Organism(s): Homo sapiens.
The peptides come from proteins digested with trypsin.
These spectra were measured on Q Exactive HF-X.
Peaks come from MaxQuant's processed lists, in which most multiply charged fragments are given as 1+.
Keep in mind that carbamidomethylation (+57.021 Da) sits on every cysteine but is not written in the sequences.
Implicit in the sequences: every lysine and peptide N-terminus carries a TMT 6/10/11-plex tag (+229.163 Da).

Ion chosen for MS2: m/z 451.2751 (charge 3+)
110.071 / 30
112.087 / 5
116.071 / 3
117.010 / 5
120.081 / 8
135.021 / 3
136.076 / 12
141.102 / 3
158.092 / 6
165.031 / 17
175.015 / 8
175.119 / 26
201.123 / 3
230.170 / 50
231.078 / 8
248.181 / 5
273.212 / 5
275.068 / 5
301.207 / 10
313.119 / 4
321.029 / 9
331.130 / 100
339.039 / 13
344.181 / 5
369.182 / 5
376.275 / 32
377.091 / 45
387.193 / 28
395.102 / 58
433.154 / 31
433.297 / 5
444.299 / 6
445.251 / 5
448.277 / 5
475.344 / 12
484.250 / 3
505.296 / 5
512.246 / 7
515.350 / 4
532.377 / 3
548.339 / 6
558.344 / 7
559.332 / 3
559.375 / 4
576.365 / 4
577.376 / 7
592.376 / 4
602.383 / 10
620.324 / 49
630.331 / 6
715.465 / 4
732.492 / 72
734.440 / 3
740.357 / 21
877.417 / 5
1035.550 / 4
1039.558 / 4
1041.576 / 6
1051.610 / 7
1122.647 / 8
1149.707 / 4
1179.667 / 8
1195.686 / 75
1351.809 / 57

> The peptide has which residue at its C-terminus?
R (arginine).

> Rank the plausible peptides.
  AFGDLSKR (confidence 0.99)

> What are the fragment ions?
175.119 y1
532.377 y2
732.492 y4
1051.610 y7
301.207 b1
448.277 b2
505.296 b3
620.324 b4
158.092 y1-NH3
515.350 y2-NH3
602.383 y3-NH3
715.465 y4-NH3
273.212 a1
1351.809 precursor
112.087 imm. R-NH3
120.081 imm. F
230.170 whole tag